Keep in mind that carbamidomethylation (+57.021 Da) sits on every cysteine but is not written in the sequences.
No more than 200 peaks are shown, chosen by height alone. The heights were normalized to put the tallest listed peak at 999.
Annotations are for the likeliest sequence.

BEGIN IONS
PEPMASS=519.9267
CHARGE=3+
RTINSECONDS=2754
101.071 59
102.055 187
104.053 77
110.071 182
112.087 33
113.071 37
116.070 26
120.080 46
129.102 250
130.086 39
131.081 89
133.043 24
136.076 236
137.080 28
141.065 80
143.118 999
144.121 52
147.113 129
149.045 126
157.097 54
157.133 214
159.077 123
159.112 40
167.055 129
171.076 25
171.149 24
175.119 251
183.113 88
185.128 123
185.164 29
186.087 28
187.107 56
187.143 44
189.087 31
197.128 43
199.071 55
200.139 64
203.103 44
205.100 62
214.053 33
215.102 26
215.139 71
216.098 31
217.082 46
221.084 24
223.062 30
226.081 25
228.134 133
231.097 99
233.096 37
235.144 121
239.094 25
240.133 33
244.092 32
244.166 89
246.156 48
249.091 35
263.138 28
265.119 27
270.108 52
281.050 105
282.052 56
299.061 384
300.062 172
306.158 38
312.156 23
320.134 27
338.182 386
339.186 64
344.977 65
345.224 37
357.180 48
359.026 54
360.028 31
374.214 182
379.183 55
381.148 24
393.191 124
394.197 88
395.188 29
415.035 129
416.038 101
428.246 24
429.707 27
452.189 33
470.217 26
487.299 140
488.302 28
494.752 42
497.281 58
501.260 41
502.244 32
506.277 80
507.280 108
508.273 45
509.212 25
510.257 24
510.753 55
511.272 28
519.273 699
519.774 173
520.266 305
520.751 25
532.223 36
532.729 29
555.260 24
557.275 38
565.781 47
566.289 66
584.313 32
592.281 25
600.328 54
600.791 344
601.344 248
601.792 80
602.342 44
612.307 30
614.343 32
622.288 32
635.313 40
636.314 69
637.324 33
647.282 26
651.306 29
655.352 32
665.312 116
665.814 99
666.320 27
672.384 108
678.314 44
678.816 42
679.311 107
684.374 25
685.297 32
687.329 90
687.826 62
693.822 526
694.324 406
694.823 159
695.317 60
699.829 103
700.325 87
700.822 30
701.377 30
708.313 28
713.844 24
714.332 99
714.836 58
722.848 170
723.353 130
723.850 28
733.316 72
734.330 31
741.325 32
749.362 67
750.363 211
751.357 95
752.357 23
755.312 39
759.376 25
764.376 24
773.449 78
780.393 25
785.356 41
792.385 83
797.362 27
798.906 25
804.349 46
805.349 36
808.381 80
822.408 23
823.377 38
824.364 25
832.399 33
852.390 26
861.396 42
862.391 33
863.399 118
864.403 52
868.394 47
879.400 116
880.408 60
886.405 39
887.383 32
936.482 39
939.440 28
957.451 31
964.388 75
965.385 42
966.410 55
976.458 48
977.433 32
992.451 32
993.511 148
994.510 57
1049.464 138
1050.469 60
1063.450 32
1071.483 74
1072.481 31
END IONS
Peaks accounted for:
- 175.119: y1
- 246.156: y2
- 374.214: y3
- 487.299: y4
- 601.344: y5
- 672.384: y6
- 936.482: y8
- 993.511: y9
- 565.781: y10++
- 687.329: y12++
- 722.848: y13++
- 185.128: b2
- 622.288: b6
- 785.356: b7
- 886.405: b8
- 957.451: b9
- 1071.483: b10
- 584.313: y5-NH3
- 655.352: y6-NH3
- 557.275: y10-NH3++
- 713.844: y13-H2O++
- 714.332: y13-NH3++
- 868.394: b8-H2O
- 939.440: b9-H2O
- 470.217: b9-H2O++
- 157.133: a2
- 452.189: internal-ANEH
- 101.071: imm(Q)
- 102.055: imm(E)
- 110.071: imm(H)
- 112.087: imm(R-NH3)
- 136.076: imm(Y)
- 137.080: imm(Y) 13C
- 488.302: y4 13C
- 566.289: y10++ 13C
- 602.342: y5 13C
- 687.826: y12++ 13C
- 714.836: y13-NH3++ 13C
- 723.353: y13++ 13C
- 723.850: y13++ 13C2
- 994.510: y9 13C
- 1072.481: b10 13C
Candidate: LANEHGYTANLQAR
ID confidence: very likely, 90%
Lower-ranked matches: nothing close
PTMs: none | Elemental formula: C66H104N22O22 | Calculated mass: 1556.7696 Da | Error: -7.2 ppm | Share of listed intensity explained: 22% | Bonds covered: 12 of 13
Probable second peptide in the scan: ASENELSMR [z=2] - b2 159.077, y2 306.158, y3 393.191, y4 506.277, y5 635.313, y6 749.362

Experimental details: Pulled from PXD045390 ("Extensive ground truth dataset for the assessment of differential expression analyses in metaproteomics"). Digestion protease: trypsin. Spectra from Orbitrap Exploris 480, fragmentation method HCD.